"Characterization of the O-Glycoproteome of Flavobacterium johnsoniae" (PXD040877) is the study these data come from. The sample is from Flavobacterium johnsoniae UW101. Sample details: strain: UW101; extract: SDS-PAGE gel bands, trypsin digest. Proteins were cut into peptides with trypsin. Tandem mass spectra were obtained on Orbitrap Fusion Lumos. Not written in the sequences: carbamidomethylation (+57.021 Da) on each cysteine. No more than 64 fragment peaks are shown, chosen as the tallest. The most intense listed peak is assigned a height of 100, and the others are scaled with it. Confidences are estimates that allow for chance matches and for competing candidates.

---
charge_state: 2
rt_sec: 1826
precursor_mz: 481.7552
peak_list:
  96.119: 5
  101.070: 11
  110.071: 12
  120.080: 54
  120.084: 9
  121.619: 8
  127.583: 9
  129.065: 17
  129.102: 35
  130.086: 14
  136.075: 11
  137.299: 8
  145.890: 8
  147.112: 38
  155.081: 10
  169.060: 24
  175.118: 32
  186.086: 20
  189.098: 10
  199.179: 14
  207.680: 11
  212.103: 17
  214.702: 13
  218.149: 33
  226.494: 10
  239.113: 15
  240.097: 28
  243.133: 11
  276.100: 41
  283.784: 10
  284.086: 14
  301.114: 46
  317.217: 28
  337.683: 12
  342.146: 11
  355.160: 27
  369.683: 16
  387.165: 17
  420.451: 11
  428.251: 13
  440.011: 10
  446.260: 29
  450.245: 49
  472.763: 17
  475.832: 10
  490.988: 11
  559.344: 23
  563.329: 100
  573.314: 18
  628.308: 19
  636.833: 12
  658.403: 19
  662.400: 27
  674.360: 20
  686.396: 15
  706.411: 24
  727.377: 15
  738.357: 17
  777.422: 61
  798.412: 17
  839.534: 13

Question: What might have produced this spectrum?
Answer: ANDVLFQR (prob. 99%)

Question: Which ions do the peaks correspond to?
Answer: 101.07: immonium Q, 120.08: immonium F, 169.06: b2-NH3, 175.12: y1, 186.09: b2, 284.09: b3-NH3, 301.11: b3, 450.25: y3, 563.33: y4, 662.40: y5, 777.42: y6

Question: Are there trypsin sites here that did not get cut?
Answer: No missed cleavages.

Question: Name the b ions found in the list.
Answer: b2 and b3.